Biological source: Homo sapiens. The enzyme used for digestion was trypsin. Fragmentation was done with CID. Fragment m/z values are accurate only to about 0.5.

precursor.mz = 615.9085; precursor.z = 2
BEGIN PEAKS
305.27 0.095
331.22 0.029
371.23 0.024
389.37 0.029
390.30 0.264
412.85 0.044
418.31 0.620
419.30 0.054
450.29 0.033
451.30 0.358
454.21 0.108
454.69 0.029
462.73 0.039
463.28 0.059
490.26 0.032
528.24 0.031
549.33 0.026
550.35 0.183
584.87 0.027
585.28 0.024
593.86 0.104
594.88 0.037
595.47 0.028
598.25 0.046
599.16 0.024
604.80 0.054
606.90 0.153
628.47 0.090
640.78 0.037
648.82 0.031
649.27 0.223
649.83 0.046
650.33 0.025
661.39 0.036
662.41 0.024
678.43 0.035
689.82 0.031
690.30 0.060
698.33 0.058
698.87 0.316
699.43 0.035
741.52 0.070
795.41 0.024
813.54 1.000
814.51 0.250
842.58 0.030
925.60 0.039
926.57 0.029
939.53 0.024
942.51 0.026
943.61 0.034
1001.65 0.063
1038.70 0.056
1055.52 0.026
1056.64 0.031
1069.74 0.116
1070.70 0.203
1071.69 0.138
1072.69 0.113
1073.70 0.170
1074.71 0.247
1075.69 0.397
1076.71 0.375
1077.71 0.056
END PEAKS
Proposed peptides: {"[TMTpro]-IPLLTTIR": "99%"}
Formula: C51[13C]7H104N12[15N]2O14; Theoretical neutral mass: 1229.8032 Da; Matched intensity: 39%; Cleavages seen: 6 of 7; Protein match: WD repeat-containing protein 76 (WDR76, Q9H967); Organism: Homo sapiens
Matched peaks: y_7 = 813.54, b_1 = 418.31, a_1 = 390.30, y_7 isotope = 814.51, prec-H2O²⁺ = 606.90, b_3 = 628.47, b_4 = 741.52, b_7-H2O = 1038.70, b_1 isotope = 419.30, b_6-H2O = 925.60, b_6 = 943.61, y_4 = 490.26, b_7 = 1056.64, b_5 = 842.58, b_6-H2O isotope = 926.57, y_3 = 389.37, y_3-H2O = 371.23